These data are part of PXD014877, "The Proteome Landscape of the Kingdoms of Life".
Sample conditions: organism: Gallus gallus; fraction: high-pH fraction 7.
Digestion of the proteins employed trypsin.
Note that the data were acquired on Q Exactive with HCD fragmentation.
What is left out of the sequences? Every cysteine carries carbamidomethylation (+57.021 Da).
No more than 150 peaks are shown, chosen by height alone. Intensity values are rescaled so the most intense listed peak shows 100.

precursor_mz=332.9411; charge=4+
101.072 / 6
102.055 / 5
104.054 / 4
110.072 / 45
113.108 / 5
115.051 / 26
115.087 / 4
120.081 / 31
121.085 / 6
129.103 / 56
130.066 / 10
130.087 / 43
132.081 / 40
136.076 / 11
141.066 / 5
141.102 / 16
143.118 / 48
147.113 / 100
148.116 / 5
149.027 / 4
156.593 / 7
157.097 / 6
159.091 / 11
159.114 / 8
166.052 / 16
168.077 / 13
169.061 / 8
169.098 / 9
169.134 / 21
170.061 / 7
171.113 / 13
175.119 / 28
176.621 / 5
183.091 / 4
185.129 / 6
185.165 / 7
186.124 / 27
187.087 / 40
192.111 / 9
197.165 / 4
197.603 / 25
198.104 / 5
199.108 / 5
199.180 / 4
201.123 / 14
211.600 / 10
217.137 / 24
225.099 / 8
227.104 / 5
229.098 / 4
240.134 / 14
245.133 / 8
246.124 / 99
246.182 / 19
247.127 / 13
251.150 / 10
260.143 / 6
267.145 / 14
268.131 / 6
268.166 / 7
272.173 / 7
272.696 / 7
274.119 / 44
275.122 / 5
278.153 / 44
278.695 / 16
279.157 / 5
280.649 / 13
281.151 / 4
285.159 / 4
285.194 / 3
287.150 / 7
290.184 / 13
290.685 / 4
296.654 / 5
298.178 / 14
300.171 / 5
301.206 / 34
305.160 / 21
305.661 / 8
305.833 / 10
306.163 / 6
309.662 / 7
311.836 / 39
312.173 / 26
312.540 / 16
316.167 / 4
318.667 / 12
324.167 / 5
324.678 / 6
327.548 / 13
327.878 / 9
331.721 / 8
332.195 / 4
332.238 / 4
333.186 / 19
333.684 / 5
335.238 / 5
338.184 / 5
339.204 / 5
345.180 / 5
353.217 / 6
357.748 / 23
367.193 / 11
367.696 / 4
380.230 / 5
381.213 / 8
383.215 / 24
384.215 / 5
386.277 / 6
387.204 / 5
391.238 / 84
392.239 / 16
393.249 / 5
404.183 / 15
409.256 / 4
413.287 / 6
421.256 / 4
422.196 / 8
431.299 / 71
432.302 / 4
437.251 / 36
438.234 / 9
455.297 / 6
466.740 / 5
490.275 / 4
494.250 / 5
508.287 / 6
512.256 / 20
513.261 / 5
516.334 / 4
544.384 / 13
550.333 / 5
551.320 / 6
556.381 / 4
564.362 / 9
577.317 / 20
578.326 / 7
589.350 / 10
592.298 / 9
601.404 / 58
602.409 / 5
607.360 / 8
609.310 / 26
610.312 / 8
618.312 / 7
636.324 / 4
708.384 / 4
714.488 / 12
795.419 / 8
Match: LGLLHSVPEAHR
Probability correct: 0.90
Calculated monoisotopic mass: 1327.7361 Da; Error: -0.6 ppm; Explained intensity: 14%; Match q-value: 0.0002; Organism: Gallus gallus
Fragment ions:
143.118 a2
110.072 immonium H
175.119 y1
609.310 y5
383.215 y3
305.160 y5^2
512.256 y4
171.113 b2
192.111 y3^2
305.661 y5^2 isotope
610.312 y5 isotope
795.419 y7
156.593 y2^2
306.163 y5^2 2nd isotope
102.055 immonium E
466.740 y8^2
494.250 y4-H2O
513.261 y4 isotope
384.215 y3 isotope
409.256 b8^2
516.334 b5-H2O
708.384 y6